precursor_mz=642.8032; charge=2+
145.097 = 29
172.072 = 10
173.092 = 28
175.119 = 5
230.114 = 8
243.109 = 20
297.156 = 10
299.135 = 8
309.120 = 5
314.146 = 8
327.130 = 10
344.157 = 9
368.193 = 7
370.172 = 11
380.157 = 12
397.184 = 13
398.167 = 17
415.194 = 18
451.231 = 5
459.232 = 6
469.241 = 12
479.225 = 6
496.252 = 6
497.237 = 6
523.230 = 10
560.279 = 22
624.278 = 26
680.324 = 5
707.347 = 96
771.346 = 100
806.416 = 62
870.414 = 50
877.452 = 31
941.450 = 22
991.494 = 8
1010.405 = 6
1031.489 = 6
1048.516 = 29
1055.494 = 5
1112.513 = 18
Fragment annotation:
- y1, 175.119
- y4, 523.230
- y5, 624.278
- y6, 771.346
- y7, 870.414
- y8, 941.450
- y9, 1055.494
- y10, 1112.513
- b2, 173.092
- b3, 230.114
- b4, 344.157
- b5, 415.194
- y4-CH4SO, 459.232
- y5-CH4SO, 560.279
- y6-CH4SO, 707.347
- y7-CH4SO, 806.416
- y8-CH4SO, 877.452
- y9-CH4SO, 991.494
- y10-CH4SO, 1048.516
- b4-NH3, 327.130
- b5-H2O, 397.184
- b5-NH3, 398.167
- b6-H2O, 496.252
- b6-NH3, 497.237
- a2, 145.097
- int. GN, 172.072
- int. AGN, 243.109
- int. AGNA, 314.146
Proposed sequence: TAGNAVFTNSM(+15.99)R
P(correct): 99%
Intensity explained: 88% | Protein: T9SS sorting signal type C domain-containing protein (Fjoh_0803, A5FLT3) | Taxon: Flavobacterium johnsoniae | Observed mass: 1283.592 Da | Order not fixed by the main ion series: T1-A2, N9-M11

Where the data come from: Organism of origin: Flavobacterium johnsoniae UW101. Protease: trypsin. Data were collected on Orbitrap Fusion Lumos.